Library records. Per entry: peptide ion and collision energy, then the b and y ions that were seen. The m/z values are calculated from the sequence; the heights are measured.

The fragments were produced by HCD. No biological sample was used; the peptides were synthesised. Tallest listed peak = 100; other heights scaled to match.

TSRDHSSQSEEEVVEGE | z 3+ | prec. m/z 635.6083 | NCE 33
{148.060, 21} (y1),{205.082, 24} (y2),{334.124, 4} (y3),{433.193, 1} (y4),
{450.202, 3} (b8++),{460.215, 2} (b4),{493.718, 2} (b9++),{558.239, 10} (b10++),
{597.274, 4} (b5),{622.761, 29} (b11++),{684.306, 2} (b6),{687.282, 100} (b12++),
{736.816, 36} (b13++),{771.338, 2} (b7),{786.350, 7} (b14++),{850.872, 2} (b15++),
{899.397, 5} (b8),{986.429, 2} (b9),{1115.471, 3} (b10),{1373.556, 3} (b12)

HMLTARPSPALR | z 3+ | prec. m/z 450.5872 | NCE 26
{175.119, 8} (y1),{269.107, 23} (b2),{320.692, 2} (y6++),{355.692, 8} (b6++),
{382.191, 2} (b3),{434.262, 2} (y8++),{456.293, 3} (y4),{484.785, 13} (y9++),
{531.779, 5} (b10++),{541.327, 96} (y10++),{588.321, 4} (b11++),{606.848, 100} (y11++),
{640.378, 11} (y6)

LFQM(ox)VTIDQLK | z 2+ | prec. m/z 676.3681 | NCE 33
{147.113, 28} (y1),{260.197, 18} (y2),{261.160, 32} (b2),{388.255, 22} (y3),
{389.218, 30} (b3),{482.263, 2} (y8++),{503.282, 51} (y4),{536.254, 16} (b4),
{546.292, 12} (y9++),{616.366, 35} (y5),{619.826, 12} (y10++),{635.322, 6} (b5),
{717.414, 100} (y6),{736.370, 3} (b6),{816.483, 71} (y7),{963.518, 50} (y8),
{1091.577, 20} (y9),{1238.645, 4} (y10)

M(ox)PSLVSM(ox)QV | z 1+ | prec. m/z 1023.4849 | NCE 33
{245.095, 100} (b2),{246.145, 38} (y2),{332.127, 34} (b3),{393.180, 32} (y3),
{445.212, 62} (b4),{480.212, 30} (y4),{544.280, 67} (b5),{579.281, 11} (y5),
{631.312, 16} (b6)

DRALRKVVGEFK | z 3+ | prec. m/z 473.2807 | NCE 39
{147.113, 80} (y1),{272.135, 6} (b2),{294.181, 38} (y2),{306.682, 5} (b5++),
{343.172, 1} (b3),{370.730, 9} (b6++),{403.742, 1} (y7++),{420.264, 5} (b7++),
{469.798, 5} (b8++),{480.245, 5} (y4),{481.793, 1} (y8++),{498.309, 18} (b9++),
{562.830, 100} (b10++),{573.853, 2} (y10++),{612.358, 6} (b5),{636.365, 11} (b11++),
{806.477, 1} (y7)

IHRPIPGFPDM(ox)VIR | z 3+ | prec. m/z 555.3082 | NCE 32
{175.119, 14} (y1),{251.150, 10} (b2),{288.203, 6} (y2),{309.198, 11} (b5++),
{357.724, 6} (b6++),{373.697, 100} (y6++),{386.235, 32} (b7++),{387.271, 5} (y3),
{407.251, 10} (b3),{447.231, 6} (y7++),{459.769, 14} (b8++),{504.304, 5} (b4),
{524.268, 15} (y9++),{534.307, 20} (y4),{565.809, 2} (b10++),{617.388, 40} (b5),
{649.334, 27} (y5),{707.387, 11} (y12++),{746.387, 94} (y6),{771.462, 76} (b7),
{775.917, 13} (y13++),{893.455, 4} (y7),{918.531, 47} (b8),{950.476, 13} (y8),
{1047.529, 5} (y9)

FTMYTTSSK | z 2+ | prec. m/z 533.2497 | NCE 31
{147.113, 4} (y1),{234.145, 9} (y2),{249.123, 31} (b2),{321.177, 18} (y3),
{422.225, 19} (y4),{523.272, 37} (y5),{686.336, 69} (y6),{817.376, 100} (y7),
{918.424, 42} (y8)

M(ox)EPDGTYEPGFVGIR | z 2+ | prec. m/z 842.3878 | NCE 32
{175.119, 7} (y1),{277.085, 17} (b2),{288.203, 1} (y2),{345.224, 11} (y3),
{373.221, 2} (y7++),{374.138, 2} (b3),{444.293, 6} (y4),{489.165, 2} (b4),
{546.186, 1} (b5),{591.361, 2} (y5),{647.234, 2} (b6),{648.383, 4} (y6),
{704.349, 29} (y13++),{745.436, 100} (y7),{874.478, 25} (y8),{939.340, 2} (b8),
{1037.542, 32} (y9),{1138.589, 9} (y10),{1195.611, 23} (y11),{1310.638, 13} (y12),
{1407.690, 40} (y13)

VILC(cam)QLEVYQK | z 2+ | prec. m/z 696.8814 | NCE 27
{147.113, 14} (y1),{213.160, 100} (b2),{275.171, 11} (y2),{326.244, 19} (b3),
{438.235, 38} (y3),{486.274, 4} (b4),{534.263, 28} (y8++),{537.303, 22} (y4),
{590.805, 39} (y9++),{614.333, 5} (b5),{647.347, 5} (y10++),{666.346, 25} (y5),
{727.417, 4} (b6),{779.430, 26} (y6),{856.460, 5} (b7),{907.488, 34} (y7),
{955.528, 4} (b8),{1067.519, 51} (y8),{1118.591, 1} (b9),{1180.603, 63} (y9),
{1293.687, 2} (y10)